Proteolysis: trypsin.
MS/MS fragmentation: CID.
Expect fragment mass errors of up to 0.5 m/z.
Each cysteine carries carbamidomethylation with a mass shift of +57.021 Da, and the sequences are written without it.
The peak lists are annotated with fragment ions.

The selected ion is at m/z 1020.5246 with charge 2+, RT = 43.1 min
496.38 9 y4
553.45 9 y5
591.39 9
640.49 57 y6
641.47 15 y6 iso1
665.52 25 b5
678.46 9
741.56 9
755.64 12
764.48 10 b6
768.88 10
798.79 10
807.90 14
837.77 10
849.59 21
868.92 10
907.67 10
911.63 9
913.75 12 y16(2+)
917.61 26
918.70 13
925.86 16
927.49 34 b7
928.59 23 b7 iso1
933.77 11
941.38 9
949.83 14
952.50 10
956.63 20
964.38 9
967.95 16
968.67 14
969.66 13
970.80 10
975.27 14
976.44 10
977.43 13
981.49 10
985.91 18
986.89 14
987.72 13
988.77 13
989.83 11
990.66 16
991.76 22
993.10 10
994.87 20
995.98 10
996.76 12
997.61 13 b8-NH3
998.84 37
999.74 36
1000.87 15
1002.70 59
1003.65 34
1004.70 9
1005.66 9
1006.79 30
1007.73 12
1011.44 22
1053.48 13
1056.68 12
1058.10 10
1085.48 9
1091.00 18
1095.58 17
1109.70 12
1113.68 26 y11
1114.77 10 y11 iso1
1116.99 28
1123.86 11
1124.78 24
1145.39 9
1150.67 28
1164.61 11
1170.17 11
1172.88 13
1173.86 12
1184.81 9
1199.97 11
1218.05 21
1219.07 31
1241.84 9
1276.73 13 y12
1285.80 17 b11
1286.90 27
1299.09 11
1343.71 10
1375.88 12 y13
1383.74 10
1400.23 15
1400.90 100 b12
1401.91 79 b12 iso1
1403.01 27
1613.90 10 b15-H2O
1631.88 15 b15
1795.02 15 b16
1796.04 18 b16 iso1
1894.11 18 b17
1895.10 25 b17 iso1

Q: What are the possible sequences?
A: LTFFRVYSGTLDSGSYVK (prob. 0.99)

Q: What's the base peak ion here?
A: The m/z 1400.90 peak is b12, meaning the first 12 residues (LTFFRVYSGTLD), charge 1+.

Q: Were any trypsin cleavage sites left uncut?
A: 1 missed: after R5.